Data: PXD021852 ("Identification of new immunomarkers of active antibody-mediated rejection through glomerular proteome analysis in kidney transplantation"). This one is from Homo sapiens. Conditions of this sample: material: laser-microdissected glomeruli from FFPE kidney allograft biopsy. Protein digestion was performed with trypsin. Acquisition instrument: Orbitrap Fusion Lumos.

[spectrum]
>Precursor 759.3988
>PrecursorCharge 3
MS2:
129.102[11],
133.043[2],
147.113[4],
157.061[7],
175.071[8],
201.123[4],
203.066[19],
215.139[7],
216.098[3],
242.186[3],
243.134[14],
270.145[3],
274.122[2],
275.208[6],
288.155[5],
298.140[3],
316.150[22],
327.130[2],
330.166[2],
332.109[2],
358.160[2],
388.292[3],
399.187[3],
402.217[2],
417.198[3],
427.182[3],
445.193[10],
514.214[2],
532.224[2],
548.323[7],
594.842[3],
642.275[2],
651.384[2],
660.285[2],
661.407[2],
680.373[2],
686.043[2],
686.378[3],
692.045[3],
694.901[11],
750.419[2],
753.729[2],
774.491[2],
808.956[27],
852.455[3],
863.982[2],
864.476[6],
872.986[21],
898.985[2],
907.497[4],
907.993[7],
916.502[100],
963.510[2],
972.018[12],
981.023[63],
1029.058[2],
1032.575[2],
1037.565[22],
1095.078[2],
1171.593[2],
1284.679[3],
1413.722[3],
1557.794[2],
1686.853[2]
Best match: SDLESQVESLREELIC[Carbamidomethyl]LKK (high)
Chemical formula: C96H166N26O35S; Theoretical neutral mass: 2275.1730 Da; Precursor error: +0.7 ppm; Explained intensity: 91%; From protein: Keratin, type I cuticular Ha4 (KRT34, O76011); Species: Homo sapiens; Residues whose order the peaks leave open: V7-E8
Fragment matches:
y1-H2O: 129.102
immonium C(cam): 133.043
y1: 147.113
a2: 175.071
int SL: 201.123
b2: 203.066
int LE-CO: 215.139
int SQ: 216.098
int LK: 242.186
int LE: 243.134
int IC[Carbamidomethyl]: 274.122
y2: 275.208
a3: 288.155
b3-H2O: 298.140
b3: 316.150
int LES: 330.166
int DLE: 358.160
y3: 388.292
int C[Carbamidomethyl]LK: 402.217
a4: 417.198
b4-H2O: 427.182
b4: 445.193
b5-H2O: 514.214
b5: 532.224
y4: 548.323
y9++: 594.842
b6-H2O: 642.275
y10++: 651.384
b6: 660.285
y5: 661.407
y17+++: 692.045
y11++: 694.901
y12-H2O++: 750.419
parent-NH3+++: 753.729
y6: 774.491
y13++: 808.956
y14-H2O++: 863.982
y14-NH3++: 864.476
y14++: 872.986
y15-H2O++: 907.497
y15-NH3++: 907.993
y15++: 916.502
y16-H2O++: 972.018
y16++: 981.023
y17-NH3++: 1029.058
y8: 1032.575
y17++: 1037.565
y18++: 1095.078